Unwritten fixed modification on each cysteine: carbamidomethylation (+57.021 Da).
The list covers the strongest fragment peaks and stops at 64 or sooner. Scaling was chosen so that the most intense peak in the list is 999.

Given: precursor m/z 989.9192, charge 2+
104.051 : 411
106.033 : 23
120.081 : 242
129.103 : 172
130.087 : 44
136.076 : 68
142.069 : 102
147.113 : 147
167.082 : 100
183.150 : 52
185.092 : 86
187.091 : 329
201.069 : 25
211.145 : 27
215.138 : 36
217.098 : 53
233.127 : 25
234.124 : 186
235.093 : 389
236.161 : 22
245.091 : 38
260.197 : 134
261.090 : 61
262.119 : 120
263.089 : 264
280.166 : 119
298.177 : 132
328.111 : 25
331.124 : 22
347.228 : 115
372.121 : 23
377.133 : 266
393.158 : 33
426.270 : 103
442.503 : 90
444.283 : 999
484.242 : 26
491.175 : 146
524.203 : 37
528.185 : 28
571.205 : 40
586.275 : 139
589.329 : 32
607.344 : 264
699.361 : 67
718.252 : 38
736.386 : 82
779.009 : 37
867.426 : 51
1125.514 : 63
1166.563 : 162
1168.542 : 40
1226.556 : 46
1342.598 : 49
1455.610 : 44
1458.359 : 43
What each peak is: 147.113 [y(1)+], 260.197 [y(2)+], 347.228 [y(3)+], 444.283 [y(4)+], 607.344 [y(5)+], 736.386 [y(6)+], 867.426 [y(7)+], 1125.514 [y(9)+], 1226.556 [y(10)+], 1455.610 [y(12)+], 263.089 [b(2)+], 377.133 [b(3)+], 524.203 [b(4)+], 129.103 [y(1)-H2O+], 130.087 [y(1)-NH3+], 426.270 [y(4)-H2O+], 589.329 [y(5)-H2O+], 235.093 [a(2)+], 167.082 [internal-PS-H2O], 185.092 [internal-PS], 234.124 [internal-NF-CO], 261.090 [internal-EM], 262.119 [internal-NF], 280.166 [internal-PSL-H2O], 298.177 [internal-PSL], 331.124 [internal-NDT], 393.158 [internal-MNF], 104.051 [imm M], 120.081 [imm F], 136.076 [imm Y]
Interpretation: MMNFNDTEEMEYPSLK
Probability: 99%
Theoretical neutral mass: 1977.8158 Da
Bonds covered: 12 of 15
Peptide ends: one end was not made by the enzyme
Order taken from the database: N5-D6

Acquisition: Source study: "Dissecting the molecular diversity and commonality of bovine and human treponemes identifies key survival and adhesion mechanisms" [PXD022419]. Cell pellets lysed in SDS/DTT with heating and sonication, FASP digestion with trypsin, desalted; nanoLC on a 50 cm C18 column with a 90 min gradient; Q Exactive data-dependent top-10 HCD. Sample details: material: cell pellet. Cleavage enzyme: trypsin. Spectrometer: Q Exactive.